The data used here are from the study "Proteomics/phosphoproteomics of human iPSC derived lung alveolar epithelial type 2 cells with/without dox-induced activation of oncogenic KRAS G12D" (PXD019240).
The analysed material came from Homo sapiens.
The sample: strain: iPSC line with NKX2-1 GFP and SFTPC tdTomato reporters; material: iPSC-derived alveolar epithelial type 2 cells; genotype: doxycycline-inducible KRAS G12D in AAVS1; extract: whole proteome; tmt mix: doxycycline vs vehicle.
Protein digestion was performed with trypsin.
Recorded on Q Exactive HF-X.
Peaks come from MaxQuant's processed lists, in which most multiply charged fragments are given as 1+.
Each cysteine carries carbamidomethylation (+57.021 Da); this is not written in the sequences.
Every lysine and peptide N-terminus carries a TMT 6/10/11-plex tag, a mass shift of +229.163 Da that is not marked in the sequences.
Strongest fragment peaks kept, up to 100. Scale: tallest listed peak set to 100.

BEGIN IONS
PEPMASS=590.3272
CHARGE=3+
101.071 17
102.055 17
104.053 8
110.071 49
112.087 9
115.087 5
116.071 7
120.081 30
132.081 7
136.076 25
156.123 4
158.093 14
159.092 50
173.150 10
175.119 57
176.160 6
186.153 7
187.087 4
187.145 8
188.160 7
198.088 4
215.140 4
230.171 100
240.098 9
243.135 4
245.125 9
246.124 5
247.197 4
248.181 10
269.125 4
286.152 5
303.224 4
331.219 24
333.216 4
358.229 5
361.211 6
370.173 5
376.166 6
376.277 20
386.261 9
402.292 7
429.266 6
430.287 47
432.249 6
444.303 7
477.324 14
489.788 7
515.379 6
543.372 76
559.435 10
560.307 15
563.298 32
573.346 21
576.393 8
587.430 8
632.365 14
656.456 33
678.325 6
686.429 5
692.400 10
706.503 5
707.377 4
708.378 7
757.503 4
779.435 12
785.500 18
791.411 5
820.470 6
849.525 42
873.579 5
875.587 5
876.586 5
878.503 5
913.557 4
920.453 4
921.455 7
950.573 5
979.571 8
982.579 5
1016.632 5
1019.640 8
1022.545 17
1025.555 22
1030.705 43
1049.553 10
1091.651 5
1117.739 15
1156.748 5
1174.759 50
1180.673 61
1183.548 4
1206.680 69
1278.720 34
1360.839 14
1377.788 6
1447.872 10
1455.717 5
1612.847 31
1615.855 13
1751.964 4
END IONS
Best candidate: KFDELDAVMSR
Certainty: 0.99
PTMs: only the fixed ones | Elemental formula: C72[13C]8H131N17[15N]2O23S | Monoisotopic mass: 1767.9595 Da | Precursor mass error: +0.2 ppm | Bond coverage: 6 of 10 | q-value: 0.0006 | Source protein: MARVEL domain-containing protein 2 (MARVELD2, Q8N4S9) | Species: Homo sapiens | Precursor neutral mass: 1767.960 Da | Residues the ladder does not order: F2-D3, A7-S10
Explained peaks: 102.055 is imm. E | 104.053 is imm. M | 112.087 is imm. R-NH3 | 120.081 is imm. F | 158.093 is y1-NH3+ | 175.119 is y1+ | 230.171 is whole tag | 245.125 is y2-NH3+ | 376.166 is y3-NH3+ | 489.788 is b4++ | 559.435 is a1+ | 563.298 is y5+ | 587.430 is b1+ | 678.325 is y6+ | 706.503 is a2+ | 791.411 is y7+ | 849.525 is b3+ | 920.453 is y8+ | 1091.651 is b5+ | 1206.680 is b6+